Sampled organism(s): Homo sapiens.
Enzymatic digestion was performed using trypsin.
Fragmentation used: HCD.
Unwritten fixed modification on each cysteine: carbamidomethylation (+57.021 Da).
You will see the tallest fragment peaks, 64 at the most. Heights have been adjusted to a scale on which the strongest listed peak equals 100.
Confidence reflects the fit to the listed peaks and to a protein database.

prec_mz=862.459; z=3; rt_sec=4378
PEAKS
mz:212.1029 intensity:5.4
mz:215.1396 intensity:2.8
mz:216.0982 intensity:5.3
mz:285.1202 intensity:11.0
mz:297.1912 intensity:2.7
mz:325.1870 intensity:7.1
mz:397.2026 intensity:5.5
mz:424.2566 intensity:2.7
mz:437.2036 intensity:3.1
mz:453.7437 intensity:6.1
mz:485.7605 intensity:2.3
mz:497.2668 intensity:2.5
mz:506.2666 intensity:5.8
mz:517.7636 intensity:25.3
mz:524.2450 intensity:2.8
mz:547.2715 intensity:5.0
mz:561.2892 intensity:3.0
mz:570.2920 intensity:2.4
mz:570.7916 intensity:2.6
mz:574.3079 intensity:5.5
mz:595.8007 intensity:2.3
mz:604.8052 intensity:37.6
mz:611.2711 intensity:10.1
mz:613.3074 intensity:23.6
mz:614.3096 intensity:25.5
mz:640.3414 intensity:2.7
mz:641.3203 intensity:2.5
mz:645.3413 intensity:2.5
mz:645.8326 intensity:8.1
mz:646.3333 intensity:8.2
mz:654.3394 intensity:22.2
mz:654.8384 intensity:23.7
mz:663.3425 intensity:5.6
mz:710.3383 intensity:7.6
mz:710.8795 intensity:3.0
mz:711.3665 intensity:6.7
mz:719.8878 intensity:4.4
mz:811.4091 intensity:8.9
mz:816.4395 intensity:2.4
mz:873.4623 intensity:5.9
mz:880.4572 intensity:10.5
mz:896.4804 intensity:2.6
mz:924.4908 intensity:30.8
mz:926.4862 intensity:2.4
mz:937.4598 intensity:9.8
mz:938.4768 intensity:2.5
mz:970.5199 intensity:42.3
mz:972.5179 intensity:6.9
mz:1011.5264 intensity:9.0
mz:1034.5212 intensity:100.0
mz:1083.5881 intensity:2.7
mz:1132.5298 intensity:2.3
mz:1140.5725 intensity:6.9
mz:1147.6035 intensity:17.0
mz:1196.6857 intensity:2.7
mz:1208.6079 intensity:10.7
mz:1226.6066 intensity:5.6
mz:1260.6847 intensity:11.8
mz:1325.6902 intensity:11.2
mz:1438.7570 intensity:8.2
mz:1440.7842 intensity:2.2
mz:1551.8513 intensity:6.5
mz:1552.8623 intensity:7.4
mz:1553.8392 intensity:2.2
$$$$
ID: NDRLNPTLSQSVILPGGLVSM[+15.9949]ETK
Probability: 99%
Modifications: oxidation on M21; Theoretical neutral mass: 2584.3531 Da; Bonds covered: 14 of 23; Species: Homo sapiens; Precursor neutral mass: 2584.355 Da
Peak identities:
m/z 524.2450: y4
m/z 611.2711: y5
m/z 710.3383: y6
m/z 880.4572: y8
m/z 937.4598: y9
m/z 1034.5212: y10
m/z 517.7636: y10++
m/z 1147.6035: y11
m/z 574.3079: y11++
m/z 1260.6847: y12
m/z 613.3074: b5
m/z 811.4091: b7
m/z 924.4908: b8
m/z 1011.5264: b9
m/z 506.2666: b9++
m/z 570.2920: b10++
m/z 1226.6066: b11
m/z 1325.6902: b12
m/z 663.3425: b12++
m/z 1438.7570: b13
m/z 719.8878: b13++
m/z 1551.8513: b14
m/z 547.2715: y5-CH4SO
m/z 970.5199: y10-CH4SO
m/z 1196.6857: y12-CH4SO
m/z 397.2026: b7-H2O++
m/z 453.7437: b8-H2O++
m/z 497.2668: b9-H2O++
m/z 561.2892: b10-H2O++
m/z 1208.6079: b11-H2O
m/z 604.8052: b11-H2O++
m/z 654.3394: b12-H2O++
m/z 654.8384: b12-NH3++
m/z 710.8795: b13-H2O++
m/z 711.3665: b13-NH3++
m/z 816.4395: b15-NH3++
m/z 873.4623: b17-NH3++
m/z 212.1029: internal-NP
m/z 215.1396: internal-TL
m/z 216.0982: internal-SQ
m/z 325.1870: internal-LNP
m/z 424.2566: internal-PGGLV
m/z 570.7916: b10++ M+1
m/z 1552.8623: b14 M+1